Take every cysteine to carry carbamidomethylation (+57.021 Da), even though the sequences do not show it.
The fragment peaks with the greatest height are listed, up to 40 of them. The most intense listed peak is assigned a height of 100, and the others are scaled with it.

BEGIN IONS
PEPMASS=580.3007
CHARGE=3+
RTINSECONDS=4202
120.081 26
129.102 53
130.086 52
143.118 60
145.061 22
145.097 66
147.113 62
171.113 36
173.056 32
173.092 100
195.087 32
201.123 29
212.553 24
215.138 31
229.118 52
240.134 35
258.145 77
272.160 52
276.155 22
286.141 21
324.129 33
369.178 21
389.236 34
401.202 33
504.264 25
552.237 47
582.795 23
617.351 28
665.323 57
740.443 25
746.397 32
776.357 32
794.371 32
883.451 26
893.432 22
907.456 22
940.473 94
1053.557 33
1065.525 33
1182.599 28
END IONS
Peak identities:
y1-18 129.102
y1-17 130.086
internal GI-28 143.118
a2 145.061
internal TA-28 145.097
y1 147.113
internal GI 171.113
b2 173.056
internal TA 173.092
internal GH 195.087
internal VE-28 201.123
internal IT 215.138
internal VE 229.118
a3 258.145
internal GIT 272.160
y2 276.155
b3 286.141
internal GHE 324.129
b4-18 369.178
y3 389.236
internal TAVE 401.202
y4 504.264
y10-18^2+ 582.795
y5 617.351
y6 746.397
y7 883.451
y8 940.473
y9 1053.557
y10 1182.599
Peptide candidates:
1. DGITAVEIGHELDIEK | 0.99
PTMs: none | Calculated monoisotopic mass: 1737.8785 Da | Error: +1.0 ppm | Backbone bonds with an ion: 12 of 15 | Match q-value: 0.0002 | Precursor neutral mass: 1737.880 Da | Residues the ladder does not order: D1-G2, T4-V6

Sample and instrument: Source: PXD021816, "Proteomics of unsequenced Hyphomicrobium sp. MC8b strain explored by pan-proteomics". Origin (species): Hyphomicrobium sp. MC8b. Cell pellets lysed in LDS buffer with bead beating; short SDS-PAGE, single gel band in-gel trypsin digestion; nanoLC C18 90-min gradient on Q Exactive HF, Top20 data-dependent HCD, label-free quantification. enzyme=trypsin. Acquisition instrument: Q Exactive HF.